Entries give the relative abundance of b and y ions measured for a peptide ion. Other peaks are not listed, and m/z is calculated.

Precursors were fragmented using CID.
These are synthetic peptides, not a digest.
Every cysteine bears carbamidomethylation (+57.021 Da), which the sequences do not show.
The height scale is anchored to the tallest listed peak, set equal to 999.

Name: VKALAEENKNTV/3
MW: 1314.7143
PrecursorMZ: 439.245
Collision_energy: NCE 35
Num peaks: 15
228.17 64 b_2
306.69 97 b_6²⁺
352.68 32 y_6²⁺
371.21 161 b_7²⁺
412.29 97 b_4
428.23 419 b_8²⁺
483.33 64 b_5
492.28 64 b_9²⁺
544.78 97 y_10²⁺
549.30 129 b_10²⁺
575.31 97 y_5
599.82 999 b_11²⁺
608.83 97 y_11²⁺
612.37 64 b_6
704.36 32 y_6

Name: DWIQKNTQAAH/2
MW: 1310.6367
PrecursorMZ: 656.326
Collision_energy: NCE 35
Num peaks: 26
227.11 80 y_2
264.13 10 y_5²⁺
298.15 90 y_3
302.11 220 b_2
336.18 20 b_5²⁺
385.20 30 y_7²⁺
393.20 30 b_6²⁺
415.20 100 b_3
426.21 80 y_4
449.23 50 y_8²⁺
505.77 240 y_9²⁺
507.75 80 b_8²⁺
527.26 150 y_5
543.26 210 b_4
578.79 100 b_10²⁺
598.81 999 y_10²⁺
641.30 659 y_6
671.35 90 b_5
769.40 370 y_7
785.39 100 b_6
886.44 50 b_7
897.45 280 y_8
1010.54 90 y_9
1014.50 60 b_8
1085.54 50 b_9
1156.57 360 b_10

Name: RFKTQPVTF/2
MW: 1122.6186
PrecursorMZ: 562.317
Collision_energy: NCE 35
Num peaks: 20
166.09 40 y_1
267.13 360 y_2
304.18 60 b_2
331.19 30 b_5²⁺
366.20 20 y_3
379.72 40 b_6²⁺
410.73 10 y_7²⁺
429.25 829 b_7²⁺
432.27 180 b_3
463.26 420 y_4
479.78 519 b_8²⁺
533.32 130 b_4
591.31 20 y_5
661.38 999 b_5
692.36 20 y_6
758.43 30 b_6
820.46 10 y_7
857.50 509 b_7
958.55 40 b_8
967.52 20 y_8